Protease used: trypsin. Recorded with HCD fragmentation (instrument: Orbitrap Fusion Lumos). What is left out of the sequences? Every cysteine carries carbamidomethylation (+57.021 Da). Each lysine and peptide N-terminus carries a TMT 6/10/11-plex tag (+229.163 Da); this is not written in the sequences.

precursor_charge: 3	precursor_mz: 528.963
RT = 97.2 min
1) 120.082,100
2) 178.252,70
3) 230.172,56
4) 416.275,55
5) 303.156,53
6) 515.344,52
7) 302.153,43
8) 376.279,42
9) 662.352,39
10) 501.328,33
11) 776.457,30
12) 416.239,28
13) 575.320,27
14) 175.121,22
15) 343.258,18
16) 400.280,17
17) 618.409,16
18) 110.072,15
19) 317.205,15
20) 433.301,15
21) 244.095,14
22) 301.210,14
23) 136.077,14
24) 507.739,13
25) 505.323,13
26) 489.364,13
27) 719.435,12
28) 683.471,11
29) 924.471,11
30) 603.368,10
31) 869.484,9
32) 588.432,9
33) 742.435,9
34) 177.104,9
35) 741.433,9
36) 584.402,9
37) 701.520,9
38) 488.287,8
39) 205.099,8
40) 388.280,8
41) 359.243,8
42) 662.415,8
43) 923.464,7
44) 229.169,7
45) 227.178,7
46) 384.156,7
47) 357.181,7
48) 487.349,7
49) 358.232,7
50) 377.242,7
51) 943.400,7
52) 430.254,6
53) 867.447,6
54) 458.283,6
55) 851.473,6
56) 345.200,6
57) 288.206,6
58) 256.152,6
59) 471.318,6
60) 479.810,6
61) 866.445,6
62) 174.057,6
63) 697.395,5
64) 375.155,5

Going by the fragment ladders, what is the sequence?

The precursor at m/z 528.963, charge 3+, has a neutral mass of 1583.867 Da.

Starting from water plus a proton (19.018), the y series reads from the C-terminus:
y1 175.121: +156.103 = R
y2 288.206: +113.085 = L/I
y3 359.243: +71.037 = A
y4 488.287: +129.044 = E
y5 575.320: +87.033 = S
y6 662.352: +87.032 = S
y8 866.445: +204.093 = a gap that may be F + G (this step gives no order)
y9 923.464: +57.019 = G
Delta mass, final y ion to intact peptide (MH+): 661.41 = an unresolved gap

b ions, from the N-terminus, starting at a proton (1.007):
b1 317.205: +316.198 = S with the terminal +229.16
b2 416.275: +99.070 = V
b3 515.344: +99.069 = V
b4 662.415: +147.071 = F
b5 719.435: +57.020 = G
b6 776.457: +57.022 = G

The complement of y 662.352 lies 147.07 from b 776.457: F

Record: peptide SVVFGGFSSEALR, matched; mass 1583.851 Da, calculated. Caveat: nothing in these steps tells L from I.

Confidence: 0.99
Ion assignments:
  120.082 imm. F
  175.121 y1
  230.172 whole tag
  288.206 y2
  317.205 b1
  359.243 y3
  375.155 int SSEA
  388.280 a2
  416.275 b2
  487.349 a3
  488.287 y4
  515.344 b3
  575.320 y5
  662.352 y6
  662.415 b4
  719.435 b5
  776.457 b6
  866.445 y8
  923.464 y9